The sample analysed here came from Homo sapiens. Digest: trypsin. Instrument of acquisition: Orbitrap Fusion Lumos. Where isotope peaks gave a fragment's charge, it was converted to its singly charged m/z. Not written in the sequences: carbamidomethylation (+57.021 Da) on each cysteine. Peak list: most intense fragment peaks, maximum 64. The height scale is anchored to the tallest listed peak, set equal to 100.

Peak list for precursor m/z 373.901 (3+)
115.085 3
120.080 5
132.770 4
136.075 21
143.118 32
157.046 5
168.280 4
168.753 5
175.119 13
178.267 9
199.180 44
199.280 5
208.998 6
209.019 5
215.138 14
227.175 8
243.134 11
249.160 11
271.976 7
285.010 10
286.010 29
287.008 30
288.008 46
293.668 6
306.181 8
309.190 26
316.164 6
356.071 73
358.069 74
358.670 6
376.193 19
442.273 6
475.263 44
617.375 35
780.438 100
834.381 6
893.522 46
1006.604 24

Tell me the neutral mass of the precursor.
1118.681 Da, where the mass equals 3 times (m/z − 1.00728).

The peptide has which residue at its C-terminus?
R, arginine.

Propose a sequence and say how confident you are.
LLIYKISNR
Estimated confidence: secure

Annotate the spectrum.
- y1, 175.119
- y3, 376.193
- y5, 617.375
- y5(2+), 309.190
- y6, 780.438
- y7, 893.522
- y8, 1006.604
- b2, 227.175
- a2, 199.180
- imm Y, 136.075

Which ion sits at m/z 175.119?
At m/z 175.119 the ion is y1, which denotes the last residue (R), charge 1+.